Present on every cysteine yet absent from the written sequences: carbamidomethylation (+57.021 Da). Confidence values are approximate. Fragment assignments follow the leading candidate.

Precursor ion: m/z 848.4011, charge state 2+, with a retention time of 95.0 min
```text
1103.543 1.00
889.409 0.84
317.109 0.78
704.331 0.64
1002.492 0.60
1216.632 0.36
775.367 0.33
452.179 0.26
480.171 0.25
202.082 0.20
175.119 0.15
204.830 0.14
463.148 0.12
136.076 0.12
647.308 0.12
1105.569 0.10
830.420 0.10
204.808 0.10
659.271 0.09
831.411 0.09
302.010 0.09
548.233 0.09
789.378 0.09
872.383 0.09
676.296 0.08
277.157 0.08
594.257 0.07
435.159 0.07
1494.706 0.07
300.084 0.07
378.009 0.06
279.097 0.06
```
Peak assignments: 175.119: y1+, 647.308: y5+, 704.331: y6+, 775.367: y7+, 889.409: y8+, 1002.492: y9+, 1103.543: y10+, 1216.632: y11+, 1494.706: y13+, 202.082: b2+, 317.109: b3+, 480.171: b4+, 872.383: y8-NH3+, 300.084: b3-NH3+, 463.148: b4-NH3+, 676.296: b6-H2O+, 789.378: b7-H2O+, 452.179: a4+, 279.097: internal DY, 136.076: imm. Y
Sequence: SNDYLTLNAGSQQER
Est. probability: 0.99
Modifications: none
Theoretical neutral mass: 1694.7860 Da
Precursor error: +1.0 ppm
Explained intensity: 85%
Cleavages seen: 10 of 14
Taxon: Homo sapiens

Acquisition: Organism(s): Homo sapiens. The sample: run type: pooled QC; method: Q Exactive HF-X, label-free data-dependent acquisition, unfractionated. The sample was digested using trypsin. Fragmentation: HCD.